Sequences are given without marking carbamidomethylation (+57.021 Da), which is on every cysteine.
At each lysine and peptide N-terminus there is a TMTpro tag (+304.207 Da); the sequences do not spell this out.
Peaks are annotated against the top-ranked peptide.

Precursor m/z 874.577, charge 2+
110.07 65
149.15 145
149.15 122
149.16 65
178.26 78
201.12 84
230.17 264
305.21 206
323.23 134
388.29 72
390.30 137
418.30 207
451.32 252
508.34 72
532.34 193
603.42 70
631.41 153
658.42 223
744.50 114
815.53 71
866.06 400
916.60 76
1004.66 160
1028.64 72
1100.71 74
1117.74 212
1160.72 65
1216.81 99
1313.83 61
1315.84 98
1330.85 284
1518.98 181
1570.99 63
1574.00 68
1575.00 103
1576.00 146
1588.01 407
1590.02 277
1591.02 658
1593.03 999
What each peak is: 866.06 [prec-NH3++], 1330.85 [y9], 451.32 [y1], 1117.74 [y7], 418.30 [b1], 305.21 [intact tag], 532.34 [b2], 1004.66 [y6], 631.41 [b3], 390.30 [a1], 744.50 [b4], 1216.81 [y8], 916.60 [y5-NH3], 1100.71 [y7-NH3], 1028.64 [b7], 815.53 [b5], 603.42 [a3], 1313.83 [y9-NH3]
Assignment: LNVLANVIRK (almost certain)
Chemical formula: C67[13C]14H144N18[15N]4O19
Theoretical neutral mass: 1747.1329 Da
Explained intensity: 39%
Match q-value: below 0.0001
Order not shown by the fragments: N6-V7, I8-R9

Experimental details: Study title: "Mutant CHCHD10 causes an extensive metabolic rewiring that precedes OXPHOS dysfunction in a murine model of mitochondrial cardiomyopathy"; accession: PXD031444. This sample is of Mus musculus origin. Sample details: material: heart. Proteolysis: trypsin. Acquired on Orbitrap Fusion Lumos with HCD.